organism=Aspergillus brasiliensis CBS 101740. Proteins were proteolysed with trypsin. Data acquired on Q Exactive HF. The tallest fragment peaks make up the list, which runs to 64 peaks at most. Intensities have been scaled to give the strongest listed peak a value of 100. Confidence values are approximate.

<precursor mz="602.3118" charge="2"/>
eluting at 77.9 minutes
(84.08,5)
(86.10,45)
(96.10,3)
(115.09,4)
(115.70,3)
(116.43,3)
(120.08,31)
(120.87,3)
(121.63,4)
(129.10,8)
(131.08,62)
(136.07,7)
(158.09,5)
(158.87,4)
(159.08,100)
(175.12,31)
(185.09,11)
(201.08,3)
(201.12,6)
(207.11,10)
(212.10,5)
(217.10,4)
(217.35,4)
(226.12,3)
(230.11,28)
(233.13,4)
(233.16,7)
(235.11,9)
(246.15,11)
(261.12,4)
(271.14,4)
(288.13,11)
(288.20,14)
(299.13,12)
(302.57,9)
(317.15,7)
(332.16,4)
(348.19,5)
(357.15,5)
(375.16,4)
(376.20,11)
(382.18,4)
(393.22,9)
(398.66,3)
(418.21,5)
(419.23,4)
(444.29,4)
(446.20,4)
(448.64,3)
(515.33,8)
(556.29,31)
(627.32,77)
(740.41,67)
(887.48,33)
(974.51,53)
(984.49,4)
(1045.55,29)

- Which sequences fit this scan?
  SAASFLAYFAR
Confidence: almost certain
Competing matches: none

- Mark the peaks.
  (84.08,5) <?>
(86.10,45) <immonium L/I>
(96.10,3) <?>
(115.09,4) <?>
(115.70,3) <?>
(116.43,3) <?>
(120.08,31) <immonium F>
(120.87,3) <?>
(121.63,4) <?>
(129.10,8) <?>
(131.08,62) <a2>
(136.07,7) <immonium Y>
(158.09,5) <y1-NH3>
(158.87,4) <?>
(159.08,100) <b2>
(175.12,31) <y1>
(185.09,11) <?>
(201.08,3) <?>
(201.12,6) <?>
(207.11,10) <int. SF-CO>
(212.10,5) <b3-H2O>
(217.10,4) <int. SF-H2O>
(217.35,4) <?>
(226.12,3) <?>
(230.11,28) <b3>
(233.13,4) <?>
(233.16,7) <?>
(235.11,9) <int. SF>
(246.15,11) <y2>
(261.12,4) <?>
(271.14,4) <?>
(288.13,11) <?>
(288.20,14) <?>
(299.13,12) <b4-H2O>
(302.57,9) <?>
(317.15,7) <b4>
(332.16,4) <?>
(348.19,5) <int. SFL>
(357.15,5) <?>
(375.16,4) <?>
(376.20,11) <y3-NH3>
(382.18,4) <int. AYF>
(393.22,9) <y3>
(398.66,3) <?>
(418.21,5) <?>
(419.23,4) <int. ASFL>
(444.29,4) <?>
(446.20,4) <b5-H2O>
(448.64,3) <?>
(515.33,8) <?>
(556.29,31) <y4>
(627.32,77) <y5>
(740.41,67) <y6>
(887.48,33) <y7>
(974.51,53) <y8>
(984.49,4) <?>
(1045.55,29) <y9>

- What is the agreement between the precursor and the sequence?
  Taking 602.3115 as the calculated m/z, the error equals +0.5 ppm.

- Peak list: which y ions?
  y1, y2, y3, y4, y5, y6, y7, y8 and y9.